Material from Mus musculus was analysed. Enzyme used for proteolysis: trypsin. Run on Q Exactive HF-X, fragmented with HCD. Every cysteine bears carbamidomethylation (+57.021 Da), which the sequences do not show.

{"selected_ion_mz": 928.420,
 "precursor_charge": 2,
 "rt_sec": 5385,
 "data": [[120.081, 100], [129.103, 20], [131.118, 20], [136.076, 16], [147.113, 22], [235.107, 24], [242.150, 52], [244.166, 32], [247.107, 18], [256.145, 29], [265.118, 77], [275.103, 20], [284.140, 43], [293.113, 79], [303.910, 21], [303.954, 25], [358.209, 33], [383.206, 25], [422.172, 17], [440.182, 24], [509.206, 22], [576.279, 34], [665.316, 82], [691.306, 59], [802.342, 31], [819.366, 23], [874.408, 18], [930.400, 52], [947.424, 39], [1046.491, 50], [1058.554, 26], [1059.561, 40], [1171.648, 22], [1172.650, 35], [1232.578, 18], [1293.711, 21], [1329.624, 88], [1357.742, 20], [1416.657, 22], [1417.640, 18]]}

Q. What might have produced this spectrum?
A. EYFSPWVQQN[Deamidated]GGWEK
Match confidence: very high

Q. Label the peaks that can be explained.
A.
- 120.081: imm. F
- 1329.624: y11
- 665.316: y11 2+
- 293.113: b2
- 265.118: a2
- 691.306: y6
- 930.400: y8-NH3
- 1046.491: y9
- 284.140: int PW
- 947.424: y8
- 576.279: y5
- 802.342: y7-NH3
- 256.145: int PW-CO
- 383.206: int PWV
- 440.182: b3
- 235.107: int FS
- 819.366: y7
- 147.113: y1
- 1416.657: y12
- 509.206: b4-H2O
- 129.103: y1-H2O
- 275.103: b2-H2O
- 1232.578: y10
- 422.172: b3-H2O
- 136.076: imm. Y

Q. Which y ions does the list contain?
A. y1, y5, y6, y7, y8, y9, y10, y11 and y12.

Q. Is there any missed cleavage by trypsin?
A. No site was missed.

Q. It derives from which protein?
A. Apoptosis facilitator Bcl-2-like protein 14 (Bcl2l14, Q9CPT0), residues 304 to 318.

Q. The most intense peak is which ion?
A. Assignment for m/z 120.081: imm. F, i.e. the immonium ion of phenylalanine.